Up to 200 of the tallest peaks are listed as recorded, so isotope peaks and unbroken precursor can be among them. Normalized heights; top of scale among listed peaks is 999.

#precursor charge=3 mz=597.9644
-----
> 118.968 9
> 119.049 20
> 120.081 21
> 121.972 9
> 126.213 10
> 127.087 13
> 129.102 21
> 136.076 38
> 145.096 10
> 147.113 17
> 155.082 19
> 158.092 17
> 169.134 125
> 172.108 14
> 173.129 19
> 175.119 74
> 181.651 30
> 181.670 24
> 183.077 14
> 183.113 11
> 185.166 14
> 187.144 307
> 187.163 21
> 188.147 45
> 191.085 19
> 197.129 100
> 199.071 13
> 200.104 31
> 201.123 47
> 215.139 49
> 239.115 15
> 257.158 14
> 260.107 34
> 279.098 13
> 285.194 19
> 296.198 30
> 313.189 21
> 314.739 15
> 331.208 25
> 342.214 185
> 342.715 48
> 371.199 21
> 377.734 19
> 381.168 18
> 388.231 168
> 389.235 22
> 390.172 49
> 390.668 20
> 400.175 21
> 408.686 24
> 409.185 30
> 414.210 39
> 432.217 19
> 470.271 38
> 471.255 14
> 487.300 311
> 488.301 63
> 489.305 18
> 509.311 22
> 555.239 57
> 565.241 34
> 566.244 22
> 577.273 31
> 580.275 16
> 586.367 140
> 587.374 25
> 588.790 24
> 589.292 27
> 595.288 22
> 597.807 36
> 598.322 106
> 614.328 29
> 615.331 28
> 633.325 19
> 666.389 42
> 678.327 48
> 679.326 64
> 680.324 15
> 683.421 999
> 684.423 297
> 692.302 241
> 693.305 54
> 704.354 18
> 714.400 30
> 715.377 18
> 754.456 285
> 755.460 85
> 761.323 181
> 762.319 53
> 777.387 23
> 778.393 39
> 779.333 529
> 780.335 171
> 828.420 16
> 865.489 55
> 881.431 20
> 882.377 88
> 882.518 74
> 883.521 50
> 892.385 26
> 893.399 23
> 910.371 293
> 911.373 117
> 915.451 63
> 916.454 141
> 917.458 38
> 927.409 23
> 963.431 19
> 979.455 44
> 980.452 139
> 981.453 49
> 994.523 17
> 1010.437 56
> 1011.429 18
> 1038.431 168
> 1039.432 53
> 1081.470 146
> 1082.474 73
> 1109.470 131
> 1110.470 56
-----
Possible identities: {"RQEYDSMQAPVVGGVR": "99%"}
Calculated monoisotopic mass: 1790.8734 Da | Matched intensity: 73% | Bond coverage: 12 of 15 | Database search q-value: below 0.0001 | Protein match: Translation initiation factor IF-2 (infB, P9WKK1) | Residues: 285-300 | Observed mass: 1790.871 Da
Identified fragments: Y immonium at 136.076; y1-NH3 at 158.092; internal PV-CO at 169.134; internal QA-CO at 172.108; y1 at 175.119; internal PV at 197.129; internal QA at 200.104; y2-NH3 at 257.158; internal MQ at 260.107; internal YD at 279.098; internal PVV at 296.198; internal VVGG at 313.189; y3 at 331.208; y7 2+ at 342.214; y7 2+ isotope at 342.715; y4-NH3 at 371.199; y8 2+ at 377.734; b6-H2O 2+ at 381.168; y4 at 388.231; y4 isotope at 389.235; b6 2+ at 390.172; b3 at 414.210; y5-NH3 at 470.271; y5 at 487.300; y5 isotope at 488.301; y5 2nd isotope at 489.305; internal PVVGGV at 509.311; b9 2+ at 555.239; b4 at 577.273; y6 at 586.367; y6 isotope at 587.374; y7-NH3 at 666.389; y7 at 683.421; y7 isotope at 684.423; b5 at 692.302; b5 isotope at 693.305; y8 at 754.456; y8 isotope at 755.460; b6-H2O at 761.323; b6 at 779.333; b6 isotope at 780.335; y9-NH3 at 865.489; a7 at 882.377; y9 at 882.518; y9 isotope at 883.521; b7 at 910.371; b7 isotope at 911.373; a8 at 1010.437; b8 at 1038.431; b8 isotope at 1039.432; a9 at 1081.470; a9 isotope at 1082.474; b9 at 1109.470; b9 isotope at 1110.470

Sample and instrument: Organism of origin: Mycobacterium tuberculosis H37Rv. The sample was digested using trypsin. Instrument for these spectra: Orbitrap Eclipse.